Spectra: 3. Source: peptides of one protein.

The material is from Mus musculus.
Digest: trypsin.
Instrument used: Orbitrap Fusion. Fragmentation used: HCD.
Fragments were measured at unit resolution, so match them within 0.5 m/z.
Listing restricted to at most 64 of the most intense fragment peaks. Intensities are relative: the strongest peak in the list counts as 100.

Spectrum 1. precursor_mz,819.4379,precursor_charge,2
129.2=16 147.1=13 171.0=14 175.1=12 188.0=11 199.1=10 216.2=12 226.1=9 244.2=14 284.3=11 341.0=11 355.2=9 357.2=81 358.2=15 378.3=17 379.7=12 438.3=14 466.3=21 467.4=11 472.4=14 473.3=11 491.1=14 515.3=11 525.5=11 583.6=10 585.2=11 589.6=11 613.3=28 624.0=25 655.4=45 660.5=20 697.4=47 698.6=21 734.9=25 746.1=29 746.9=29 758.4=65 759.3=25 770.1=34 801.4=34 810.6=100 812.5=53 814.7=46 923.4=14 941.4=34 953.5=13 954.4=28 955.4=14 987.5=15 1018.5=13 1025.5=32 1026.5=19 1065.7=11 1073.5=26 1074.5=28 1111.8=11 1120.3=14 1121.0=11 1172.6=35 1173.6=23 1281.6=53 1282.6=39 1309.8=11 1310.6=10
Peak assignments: y1 +K (147.1) | y3 +PL (357.2) | y4 +D (472.4) | y6 +PQ (697.4) | y8 +KE (954.4) | y9 +A (1025.5) | y10 +F (1172.6) | y11 +H (1309.8) | y11²⁺ (655.4) | y13²⁺ +TQ (770.1) | b4 (466.3) | b5 +F (613.3) | b7 +AK (812.5) | b8 +E (941.4) | b11 +PQD (1281.6) | y1-H2O (129.2) | b8-H2O (923.4) | a4 (438.3) | a5 (585.2) | p-H2O²⁺ (810.6) | y3 isotope (358.2) | y6 isotope (698.6) | y8 isotope (955.4) | y9 isotope (1026.5) | y10 isotope (1173.6) | b11 isotope (1282.6) | y11 isotope (1310.6)
Proposed sequence: VTQHFAKEPQDPLK (prob. 99%)

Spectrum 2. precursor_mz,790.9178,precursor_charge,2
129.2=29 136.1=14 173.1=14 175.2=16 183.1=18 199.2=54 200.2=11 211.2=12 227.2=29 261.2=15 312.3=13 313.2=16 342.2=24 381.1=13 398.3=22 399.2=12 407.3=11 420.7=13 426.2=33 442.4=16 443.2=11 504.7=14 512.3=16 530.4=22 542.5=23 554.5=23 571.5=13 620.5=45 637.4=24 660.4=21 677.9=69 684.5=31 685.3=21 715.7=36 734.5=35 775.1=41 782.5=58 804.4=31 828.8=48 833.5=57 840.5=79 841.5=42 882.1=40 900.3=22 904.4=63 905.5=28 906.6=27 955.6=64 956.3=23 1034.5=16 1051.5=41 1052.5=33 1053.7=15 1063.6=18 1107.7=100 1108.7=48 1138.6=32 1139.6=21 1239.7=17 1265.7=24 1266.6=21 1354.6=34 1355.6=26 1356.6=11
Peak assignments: y2 +NK (261.2) | y7 (833.5) | y8 +A (904.4) | y9 +F (1051.5) | y10 +S (1138.6) | y11 +T (1239.7) | y11²⁺ (620.5) | y12 +D (1354.6) | y12²⁺ (677.9) | y13²⁺ +L (734.5) | b2 +LL (227.2) | b3 +D (342.2) | b4 +T (443.2) | y1-H2O (129.2) | a2 (199.2) | y4-H2O or b5-H2O (512.3) | y4 or b5 (530.4) | y9-NH3 or b10-NH3 (1034.5) | y8 isotope (905.5) | y9 isotope (1052.5) | y10 isotope (1139.6) | y12 isotope (1355.6)
Proposed sequence: LLDTSFASSERLNK (prob. 99%)

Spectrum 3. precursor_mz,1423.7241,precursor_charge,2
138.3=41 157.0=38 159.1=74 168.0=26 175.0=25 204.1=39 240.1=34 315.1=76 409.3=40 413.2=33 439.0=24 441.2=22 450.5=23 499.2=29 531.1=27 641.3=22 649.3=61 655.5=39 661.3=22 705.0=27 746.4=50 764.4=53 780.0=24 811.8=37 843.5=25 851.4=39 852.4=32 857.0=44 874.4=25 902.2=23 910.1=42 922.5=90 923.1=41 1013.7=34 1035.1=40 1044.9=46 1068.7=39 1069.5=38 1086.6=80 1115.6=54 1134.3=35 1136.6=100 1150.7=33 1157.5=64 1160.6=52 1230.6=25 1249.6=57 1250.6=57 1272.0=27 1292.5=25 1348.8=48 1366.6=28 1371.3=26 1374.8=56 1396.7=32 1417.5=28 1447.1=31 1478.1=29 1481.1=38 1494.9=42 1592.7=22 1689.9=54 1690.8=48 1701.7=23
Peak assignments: y1 +R (175.0) | y6 (649.3) | y7 +D (764.4) | y8 +S (851.4) | y9 +A (922.5) | y11 +TL (1136.6) | y12 +I (1249.6) | y13 +V (1348.8) | y16 +PIM (1689.9) | y22²⁺ (1160.6) | b5 (655.5) | b9 (1086.6) | b10 +A (1157.5) | imm(W) (159.1) | y16 isotope (1690.8)
Proposed sequence: LVWQQSSQEAPIMVITLASDASSQTR (prob. 99%)

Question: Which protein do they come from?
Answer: Protein bassoon (Bsn, O88737).